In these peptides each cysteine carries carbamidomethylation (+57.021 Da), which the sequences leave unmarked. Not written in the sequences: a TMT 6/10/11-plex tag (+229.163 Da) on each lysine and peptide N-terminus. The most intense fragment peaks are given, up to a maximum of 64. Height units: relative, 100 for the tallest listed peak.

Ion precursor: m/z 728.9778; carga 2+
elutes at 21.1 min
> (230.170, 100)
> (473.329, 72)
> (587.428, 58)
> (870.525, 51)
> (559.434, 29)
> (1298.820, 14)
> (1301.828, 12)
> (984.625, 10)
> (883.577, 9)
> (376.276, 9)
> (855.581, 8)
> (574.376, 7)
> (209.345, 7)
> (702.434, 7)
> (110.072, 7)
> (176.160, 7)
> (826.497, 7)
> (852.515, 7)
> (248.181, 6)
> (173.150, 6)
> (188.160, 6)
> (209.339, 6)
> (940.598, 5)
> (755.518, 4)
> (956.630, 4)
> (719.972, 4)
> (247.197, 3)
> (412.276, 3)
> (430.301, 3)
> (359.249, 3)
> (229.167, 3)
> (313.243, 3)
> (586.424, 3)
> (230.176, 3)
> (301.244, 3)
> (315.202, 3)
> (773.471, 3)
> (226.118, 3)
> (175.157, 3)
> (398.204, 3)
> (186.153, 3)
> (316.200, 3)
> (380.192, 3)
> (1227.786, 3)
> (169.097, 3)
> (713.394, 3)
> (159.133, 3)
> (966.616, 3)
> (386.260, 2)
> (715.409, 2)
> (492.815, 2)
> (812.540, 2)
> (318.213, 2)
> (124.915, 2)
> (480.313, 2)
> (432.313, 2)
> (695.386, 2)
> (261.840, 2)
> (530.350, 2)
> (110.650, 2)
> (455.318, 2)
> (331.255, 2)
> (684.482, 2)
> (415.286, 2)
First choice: KPAGATPK
How sure: 0.99
Calculated monoisotopic mass: 1455.9382 Da | Intensity explained: 72% | Bond coverage: 7 of 7 | Protein match: Histone H1.5 (H1-5, P16401) | Protein's organism: Homo sapiens | Observed mass: 1455.941 Da | Stretches of unproven order: none
Peak assignments: 376.276 y1, 473.329 y2, 574.376 y3, 702.434 y5, 773.471 y6, 870.525 y7, 587.428 b1, 684.482 b2, 755.518 b3, 812.540 b4, 883.577 b5, 984.625 b6, 492.815 b6²⁺, 359.249 y1-NH3, 455.318 y2-H2O, 852.515 y7-H2O, 966.616 b6-H2O, 559.434 a1, 855.581 a5, 956.630 a6, 719.972 precursor-H2O²⁺, 169.097 int. PA, 226.118 int. PAG, 398.204 int. PAGAT, 230.170 tag ion

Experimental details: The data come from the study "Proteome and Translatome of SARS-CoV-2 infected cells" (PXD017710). The sample material stems from Homo sapiens. Experimental condition: run type: fraction series; material: cells; fraction: 8. The peptides come from proteins digested with trypsin. Instrument: Q Exactive HF (fragmentation by HCD).